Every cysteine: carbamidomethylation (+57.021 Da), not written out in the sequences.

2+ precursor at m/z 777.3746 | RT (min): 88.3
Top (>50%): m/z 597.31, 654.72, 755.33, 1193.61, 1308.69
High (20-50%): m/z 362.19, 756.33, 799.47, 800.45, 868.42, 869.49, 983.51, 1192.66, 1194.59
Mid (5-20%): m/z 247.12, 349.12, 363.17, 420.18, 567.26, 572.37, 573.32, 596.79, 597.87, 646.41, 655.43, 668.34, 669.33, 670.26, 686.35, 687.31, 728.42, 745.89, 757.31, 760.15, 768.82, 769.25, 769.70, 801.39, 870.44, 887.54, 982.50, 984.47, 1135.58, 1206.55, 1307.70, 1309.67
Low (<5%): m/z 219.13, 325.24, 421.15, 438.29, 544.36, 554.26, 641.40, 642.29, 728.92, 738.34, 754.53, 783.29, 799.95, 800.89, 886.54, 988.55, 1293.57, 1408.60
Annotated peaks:
349.12,y3
420.18,y4
567.26,y5
755.33,y7
868.42,y8
982.50,y9
1192.66,y11
596.79,y11 2+
1307.70,y12
654.72,y12 2+
247.12,b2
362.19,b3
572.37,b5
686.35,b6
799.47,b7
886.54,b8
738.34,y7-NH3
554.26,b5-H2O
669.33,b6-NH3
869.49,b8-NH3
219.13,a2
544.36,a5
668.34,y6 or b6-H2O
421.15,y4 13C
670.26,b6-NH3 13C
870.44,b8-NH3 13C
Interpretation: VFDPLNLSTM[Oxidation]ASDK (almost certain, 99%)
Modified residues: oxidation on M10 | Monoisotopic mass: 1552.7443 Da | Precursor error: -6.2 ppm | Intensity explained: 42% | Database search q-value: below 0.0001 | Source protein: Uncharacterized protein (AB1Y20_005366, A0AB34J3Y5) | Position in protein: 44-57 | Protein's organism: Prymnesium parvum

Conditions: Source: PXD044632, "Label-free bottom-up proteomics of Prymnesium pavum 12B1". Species of origin: Prymnesium parvum. Conditions of this sample: strain: 12B1; material: lyophilized cell pellet; extract: tryptic peptides (urea/SDS lysate). Protease for the digest: trypsin. Fragmentation by CID; spectra measured on Orbitrap Fusion. Fragment m/z values are accurate only to about 0.5.